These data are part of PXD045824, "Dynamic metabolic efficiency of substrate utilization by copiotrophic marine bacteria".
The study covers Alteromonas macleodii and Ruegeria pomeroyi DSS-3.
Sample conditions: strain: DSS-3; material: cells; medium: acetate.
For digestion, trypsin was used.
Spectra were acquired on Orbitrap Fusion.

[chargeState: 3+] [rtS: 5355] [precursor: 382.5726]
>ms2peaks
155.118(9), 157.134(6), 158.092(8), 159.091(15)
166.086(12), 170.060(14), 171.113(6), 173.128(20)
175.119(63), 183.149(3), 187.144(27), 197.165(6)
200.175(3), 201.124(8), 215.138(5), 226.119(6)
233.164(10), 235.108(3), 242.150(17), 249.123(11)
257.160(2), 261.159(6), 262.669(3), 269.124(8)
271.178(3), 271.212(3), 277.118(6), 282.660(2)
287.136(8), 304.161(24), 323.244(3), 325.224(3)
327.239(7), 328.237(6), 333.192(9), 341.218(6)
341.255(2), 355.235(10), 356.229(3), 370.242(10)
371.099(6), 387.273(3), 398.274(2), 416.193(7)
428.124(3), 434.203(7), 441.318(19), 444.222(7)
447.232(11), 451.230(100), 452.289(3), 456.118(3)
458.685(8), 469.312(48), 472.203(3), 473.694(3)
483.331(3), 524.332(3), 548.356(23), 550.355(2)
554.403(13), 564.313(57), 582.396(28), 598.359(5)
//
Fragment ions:
175.119,y1
304.161,y2
451.230,y3
226.119,y3++
564.313,y4
282.660,y4++
341.255,b3
398.274,b4
469.312,b5
582.396,b6
158.092,y1-NH3
287.136,y2-NH3
434.203,y3-NH3
323.244,b3-H2O
452.289,b5-NH3
200.175,a2
441.318,a5
554.403,a6
171.113,int(IG)
233.164,int(LF-CO)
242.150,int(IGA)
249.123,int(FE-CO)
261.159,int(LF)
277.118,int(FE)
341.218,int(VIGA)
355.235,int(IGAI)
Candidates: {"KVIGAILFER": "confident"}
Elemental formula: C54H92N14O13
Error: -0.7 ppm
Intensity explained: 63%
Bonds covered: 7 of 9
Organism: Ruegeria pomeroyi
Observed mass: 1144.696 Da